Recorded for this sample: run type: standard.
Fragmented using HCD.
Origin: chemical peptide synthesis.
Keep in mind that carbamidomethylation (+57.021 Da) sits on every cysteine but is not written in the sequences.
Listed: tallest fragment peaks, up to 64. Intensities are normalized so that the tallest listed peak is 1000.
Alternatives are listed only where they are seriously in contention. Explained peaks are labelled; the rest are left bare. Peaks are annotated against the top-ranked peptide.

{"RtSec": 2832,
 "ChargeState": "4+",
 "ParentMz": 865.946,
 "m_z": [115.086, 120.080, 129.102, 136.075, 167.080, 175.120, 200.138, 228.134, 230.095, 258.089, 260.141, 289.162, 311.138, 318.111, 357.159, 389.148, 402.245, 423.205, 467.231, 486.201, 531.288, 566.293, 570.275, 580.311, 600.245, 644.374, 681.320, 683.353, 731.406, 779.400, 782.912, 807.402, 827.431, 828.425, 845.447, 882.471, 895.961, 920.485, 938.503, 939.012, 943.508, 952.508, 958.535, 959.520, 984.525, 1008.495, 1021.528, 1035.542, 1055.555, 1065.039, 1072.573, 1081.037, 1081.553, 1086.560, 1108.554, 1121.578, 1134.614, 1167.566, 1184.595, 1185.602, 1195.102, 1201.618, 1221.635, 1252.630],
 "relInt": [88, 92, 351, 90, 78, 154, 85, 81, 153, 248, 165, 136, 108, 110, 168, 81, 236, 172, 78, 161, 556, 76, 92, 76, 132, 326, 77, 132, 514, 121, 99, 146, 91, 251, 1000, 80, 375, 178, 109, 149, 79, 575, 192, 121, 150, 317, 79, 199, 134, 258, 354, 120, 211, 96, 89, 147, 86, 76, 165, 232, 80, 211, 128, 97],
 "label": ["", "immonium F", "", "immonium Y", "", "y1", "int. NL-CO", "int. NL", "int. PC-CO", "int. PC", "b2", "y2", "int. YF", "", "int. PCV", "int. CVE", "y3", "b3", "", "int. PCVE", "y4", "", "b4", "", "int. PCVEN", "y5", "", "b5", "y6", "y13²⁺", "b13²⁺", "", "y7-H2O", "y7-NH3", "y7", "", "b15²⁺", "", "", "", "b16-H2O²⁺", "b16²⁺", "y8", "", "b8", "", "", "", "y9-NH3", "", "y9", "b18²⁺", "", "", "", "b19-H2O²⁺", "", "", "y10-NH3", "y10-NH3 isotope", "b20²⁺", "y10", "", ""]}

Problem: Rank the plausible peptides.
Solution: MKYFLSTLPTRPEPELPCVENLNSIELNR (firm, 99%)

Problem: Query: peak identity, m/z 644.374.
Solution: The m/z 644.374 peak is y5, meaning the last 5 residues (IELNR), charge 1+.

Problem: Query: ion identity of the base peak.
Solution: Ion y7 is the peak at m/z 845.447: the last 7 residues (NSIELNR), charge 1+.

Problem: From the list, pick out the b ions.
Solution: b2, b3, b4, b5, b8, b13, b15, b16, b18 and b20.